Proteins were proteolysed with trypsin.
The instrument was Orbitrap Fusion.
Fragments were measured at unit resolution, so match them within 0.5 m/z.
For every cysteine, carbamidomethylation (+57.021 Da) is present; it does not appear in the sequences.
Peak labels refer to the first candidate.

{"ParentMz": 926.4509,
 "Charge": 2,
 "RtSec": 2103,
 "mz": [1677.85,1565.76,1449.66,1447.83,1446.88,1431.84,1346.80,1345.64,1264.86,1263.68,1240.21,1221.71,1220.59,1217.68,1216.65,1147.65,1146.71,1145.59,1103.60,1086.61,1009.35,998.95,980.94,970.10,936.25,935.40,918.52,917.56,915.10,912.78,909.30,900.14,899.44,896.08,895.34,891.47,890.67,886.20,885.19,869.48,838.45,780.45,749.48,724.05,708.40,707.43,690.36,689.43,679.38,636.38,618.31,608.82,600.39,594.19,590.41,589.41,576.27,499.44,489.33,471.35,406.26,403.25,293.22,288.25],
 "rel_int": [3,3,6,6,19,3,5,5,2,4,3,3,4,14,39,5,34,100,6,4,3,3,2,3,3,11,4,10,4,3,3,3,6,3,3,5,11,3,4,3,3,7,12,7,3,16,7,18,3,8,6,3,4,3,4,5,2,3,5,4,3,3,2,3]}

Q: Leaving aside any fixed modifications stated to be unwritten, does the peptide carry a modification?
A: None.

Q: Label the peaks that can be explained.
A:
- y2, 288.25
- y3, 403.25
- y5, 589.41
- y6, 749.48
- y7, 935.40
- y9, 1145.59
- y10, 1216.65
- y11, 1345.64
- y12, 1446.88
- y12++, 724.05
- y13++, 780.45
- b2, 293.22
- b3, 406.26
- b5, 636.38
- b6, 707.43
- b9, 1103.60
- b10, 1263.68
- b12, 1449.66
- b14, 1677.85
- b4-H2O, 489.33
- b5-H2O, 618.31
- b6-H2O, 689.43
- b8-H2O, 899.44
- b12-H2O, 1431.84
- a6, 679.38
- b6 isotope, 708.40
- y7 isotope, 936.25
- y9 isotope, 1146.71
- y10 isotope, 1217.68
- b10 isotope, 1264.86
- y11 isotope, 1346.80
- y12 isotope, 1447.83

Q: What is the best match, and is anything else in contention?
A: EYITEAPIWCSVDLR
ID confidence: confident, 99%

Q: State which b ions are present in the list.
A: b2, b3, b5, b6, b9, b10, b12 and b14.

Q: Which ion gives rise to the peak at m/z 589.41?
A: What appears at m/z 589.41 is y5, namely the last 5 residues (SVDLR), charge 1+.

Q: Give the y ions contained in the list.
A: y2, y3, y5, y6, y7, y9, y10, y11, y12 and y13.

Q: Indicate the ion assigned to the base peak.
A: At m/z 1145.59: y9, corresponding to the last 9 residues (PIWCSVDLR), charge 1+.